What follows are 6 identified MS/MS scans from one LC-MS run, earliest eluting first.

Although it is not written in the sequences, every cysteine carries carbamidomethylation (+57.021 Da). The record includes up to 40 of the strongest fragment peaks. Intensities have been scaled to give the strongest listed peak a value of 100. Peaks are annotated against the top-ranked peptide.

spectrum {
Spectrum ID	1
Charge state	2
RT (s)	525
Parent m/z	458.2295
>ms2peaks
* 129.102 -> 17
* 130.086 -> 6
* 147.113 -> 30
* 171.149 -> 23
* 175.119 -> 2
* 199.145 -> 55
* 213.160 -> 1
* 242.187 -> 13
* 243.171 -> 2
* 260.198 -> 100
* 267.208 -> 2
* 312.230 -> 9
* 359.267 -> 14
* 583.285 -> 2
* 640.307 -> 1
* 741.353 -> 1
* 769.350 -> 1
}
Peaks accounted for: 129.102 (y1-H2O+), 130.086 (y1-NH3+), 147.113 (y1+), 583.285 (b5+), 640.307 (b6+), 741.353 (y7-H2O+), 769.350 (b7+)
ID: RPDVDGEK, probability 90%
Elemental formula: C37H62N12O15 | Calculated mass: 914.4458 Da | Bonds covered: 3 of 7 | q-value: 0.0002

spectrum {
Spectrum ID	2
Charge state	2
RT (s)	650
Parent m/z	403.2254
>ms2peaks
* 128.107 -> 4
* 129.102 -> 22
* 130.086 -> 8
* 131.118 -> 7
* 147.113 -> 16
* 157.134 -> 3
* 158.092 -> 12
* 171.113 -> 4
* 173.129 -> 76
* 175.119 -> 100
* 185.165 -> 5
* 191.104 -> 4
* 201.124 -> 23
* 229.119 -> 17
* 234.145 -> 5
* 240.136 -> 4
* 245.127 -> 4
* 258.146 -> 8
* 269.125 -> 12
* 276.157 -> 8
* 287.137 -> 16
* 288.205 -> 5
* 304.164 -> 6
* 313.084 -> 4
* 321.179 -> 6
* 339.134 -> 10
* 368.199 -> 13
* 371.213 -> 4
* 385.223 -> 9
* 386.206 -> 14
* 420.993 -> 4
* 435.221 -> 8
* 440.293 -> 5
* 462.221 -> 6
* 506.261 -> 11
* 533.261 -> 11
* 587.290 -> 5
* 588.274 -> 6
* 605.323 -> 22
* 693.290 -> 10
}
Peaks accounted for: 129.102 (y1-H2O+), 130.086 (y1-NH3+), 147.113 (y1+), 173.129 (a2+), 201.124 (b2+), 234.145 (y2+), 321.179 (y3+), 435.221 (y4+), 506.261 (y5+), 605.323 (y6+)
ID: SIVANSSK, probability 99%
Elemental formula: C33H60N10O13 | Calculated mass: 804.4341 Da | Bonds covered: 6 of 7 | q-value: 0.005

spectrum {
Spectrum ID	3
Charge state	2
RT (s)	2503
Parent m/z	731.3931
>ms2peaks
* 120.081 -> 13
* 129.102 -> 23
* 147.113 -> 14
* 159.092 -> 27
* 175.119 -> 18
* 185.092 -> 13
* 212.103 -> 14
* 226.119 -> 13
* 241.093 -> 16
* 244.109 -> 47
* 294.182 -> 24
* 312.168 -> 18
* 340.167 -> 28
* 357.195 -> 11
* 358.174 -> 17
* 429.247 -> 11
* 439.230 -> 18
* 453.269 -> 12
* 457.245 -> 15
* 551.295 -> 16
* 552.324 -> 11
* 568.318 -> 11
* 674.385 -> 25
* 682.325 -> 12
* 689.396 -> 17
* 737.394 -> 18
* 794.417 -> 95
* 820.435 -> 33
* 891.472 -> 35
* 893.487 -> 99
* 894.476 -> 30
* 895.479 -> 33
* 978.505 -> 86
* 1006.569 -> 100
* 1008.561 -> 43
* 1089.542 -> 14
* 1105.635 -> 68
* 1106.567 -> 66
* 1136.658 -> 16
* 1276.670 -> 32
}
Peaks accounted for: 120.081 (imm(F)), 129.102 (y1-H2O+), 147.113 (y1+), 185.092 (a2+), 294.182 (y2+), 439.230 (y7-NH3++), 568.318 (b5+), 682.325 (y5+), 894.476 (y7+), 895.479 (y7+ isotope)
ID: DPNKLVLCEVFK, probability 90%
Elemental formula: C66H108N16O19S | Calculated mass: 1460.7697 Da | Bonds covered: 4 of 11 | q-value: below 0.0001
Looks chimeric with: GGGSVVIVGSVAGFTR/2 at m/z 731.90, with 175.119 (y1+), 358.174 (b5+), 551.295 (y5+), 737.394 (y7+), 794.417 (y8+), 893.487 (y9+), 1006.569 (y10+), 1105.635 (y11+)

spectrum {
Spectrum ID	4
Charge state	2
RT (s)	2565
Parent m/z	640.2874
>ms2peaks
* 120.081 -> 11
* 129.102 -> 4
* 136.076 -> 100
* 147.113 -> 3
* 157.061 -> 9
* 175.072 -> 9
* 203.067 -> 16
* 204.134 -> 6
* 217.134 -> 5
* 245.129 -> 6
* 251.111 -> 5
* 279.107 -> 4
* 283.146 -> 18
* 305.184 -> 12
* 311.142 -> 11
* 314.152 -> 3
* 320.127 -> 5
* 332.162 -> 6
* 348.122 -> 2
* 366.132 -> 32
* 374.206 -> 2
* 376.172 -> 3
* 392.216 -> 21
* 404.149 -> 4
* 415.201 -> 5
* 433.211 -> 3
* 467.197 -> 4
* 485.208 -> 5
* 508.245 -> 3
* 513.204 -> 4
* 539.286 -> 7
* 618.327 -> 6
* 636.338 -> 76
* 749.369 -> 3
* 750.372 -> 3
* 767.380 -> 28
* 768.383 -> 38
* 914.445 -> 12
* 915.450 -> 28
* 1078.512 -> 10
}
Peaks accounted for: 120.081 (imm(F)), 129.102 (y1-H2O+), 136.076 (imm(Y)), 147.113 (y1+), 175.072 (a2+), 203.067 (b2+), 204.134 (y2+), 217.134 (int PF-CO), 245.129 (int PF), 283.146 (int YF-CO), 305.184 (y3+), 311.142 (int YF), 314.152 (int PFS-H2O), 332.162 (int PFS), 348.122 (b3-H2O+), 366.132 (b3+), 374.206 (y4-H2O+), 376.172 (int FMP), 392.216 (y4+), 433.211 (int PFST), 485.208 (a4+), 513.204 (b4+), 539.286 (y5+), 618.327 (y6-H2O+), 636.338 (y6+), 749.369 (y7-H2O+), 767.380 (y7+), 914.445 (y8+)
ID: SDYFMPFSTGK, probability 99%
Elemental formula: C59H82N12O18S | Calculated mass: 1278.5591 Da | Bonds covered: 9 of 10 | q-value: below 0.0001

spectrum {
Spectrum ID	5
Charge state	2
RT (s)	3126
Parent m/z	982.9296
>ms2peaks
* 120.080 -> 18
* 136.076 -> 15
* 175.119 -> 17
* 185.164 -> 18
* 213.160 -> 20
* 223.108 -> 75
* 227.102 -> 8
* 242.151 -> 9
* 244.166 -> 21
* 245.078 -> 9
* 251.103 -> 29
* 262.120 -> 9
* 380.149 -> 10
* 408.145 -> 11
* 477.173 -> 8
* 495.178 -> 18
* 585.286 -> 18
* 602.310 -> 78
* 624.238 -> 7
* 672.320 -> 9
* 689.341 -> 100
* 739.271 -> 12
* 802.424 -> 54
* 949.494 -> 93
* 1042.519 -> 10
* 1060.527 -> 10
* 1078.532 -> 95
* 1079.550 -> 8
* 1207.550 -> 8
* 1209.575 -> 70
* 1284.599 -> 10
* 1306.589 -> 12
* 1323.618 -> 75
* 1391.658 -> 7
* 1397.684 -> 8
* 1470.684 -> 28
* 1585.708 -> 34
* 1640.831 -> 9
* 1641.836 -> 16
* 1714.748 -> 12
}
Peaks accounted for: 120.080 (imm(F)), 136.076 (imm(Y)), 175.119 (y1+), 223.108 (a2+), 245.078 (int ED), 251.103 (b2+), 262.120 (int FN), 380.149 (b3+), 495.178 (b4+), 585.286 (y5-NH3+), 602.310 (y5+), 624.238 (b5-H2O+), 672.320 (y6-NH3+), 689.341 (y6+), 802.424 (y7+), 949.494 (y8+), 1060.527 (y9-H2O+), 1078.532 (y9+), 1209.575 (y10+), 1306.589 (y11-NH3+), 1323.618 (y11+), 1470.684 (y12+), 1585.708 (y13+), 1714.748 (y14+)
ID: SYEDFNMEFLSPCGLR, probability 99%
Elemental formula: C86H125N21O28S2 | Calculated mass: 1963.8444 Da | Bonds covered: 11 of 15 | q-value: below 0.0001

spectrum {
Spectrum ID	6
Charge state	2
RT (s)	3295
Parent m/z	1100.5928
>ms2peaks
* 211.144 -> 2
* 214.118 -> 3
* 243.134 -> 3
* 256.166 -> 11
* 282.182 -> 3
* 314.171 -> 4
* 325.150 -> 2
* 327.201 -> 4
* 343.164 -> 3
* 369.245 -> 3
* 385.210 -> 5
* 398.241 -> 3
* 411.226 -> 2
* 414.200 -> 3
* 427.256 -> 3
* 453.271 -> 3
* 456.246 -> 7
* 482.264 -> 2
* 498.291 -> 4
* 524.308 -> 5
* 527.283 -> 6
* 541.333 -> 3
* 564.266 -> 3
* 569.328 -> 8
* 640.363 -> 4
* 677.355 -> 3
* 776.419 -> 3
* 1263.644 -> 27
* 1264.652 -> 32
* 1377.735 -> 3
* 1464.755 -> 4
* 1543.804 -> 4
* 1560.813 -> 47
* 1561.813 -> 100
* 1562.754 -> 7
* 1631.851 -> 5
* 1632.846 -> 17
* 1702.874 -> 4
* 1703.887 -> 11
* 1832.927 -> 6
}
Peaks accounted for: 256.166 (b3+), 314.171 (int LEA), 369.245 (b4+), 385.210 (int LEAA), 427.256 (int ALLE), 498.291 (b5+), 541.333 (a6+), 569.328 (b6+), 640.363 (b7+), 1263.644 (y12+), 1264.652 (y12+ isotope), 1543.804 (y15-NH3+), 1560.813 (y15+), 1631.851 (y16+), 1702.874 (y17+)
ID: AALLEAAPSLPSGFVVLASCAR, probability 90%
Elemental formula: C98H162N26O29S | Calculated mass: 2199.1722 Da | Bonds covered: 6 of 21 | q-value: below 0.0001

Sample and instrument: Sample species: Mus musculus. The study asks how amino acids regulate ammonia removal and shows that SIRT4 removes lysine carbamylation from ornithine transcarbamylase (OTC K307) to inactivate it. These two runs are carbamyl-lysine-enriched peptide analyses of mouse liver, used to screen for carbamylated proteins. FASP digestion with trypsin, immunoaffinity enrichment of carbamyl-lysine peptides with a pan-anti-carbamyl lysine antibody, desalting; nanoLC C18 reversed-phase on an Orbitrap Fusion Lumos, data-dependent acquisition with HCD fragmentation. Sample conditions: material: liver; extract: carbamyl-lysine peptide immunoenrichment. Proteins were digested with trypsin. Fragmentation was carried out by HCD, with Orbitrap Fusion Lumos as the instrument.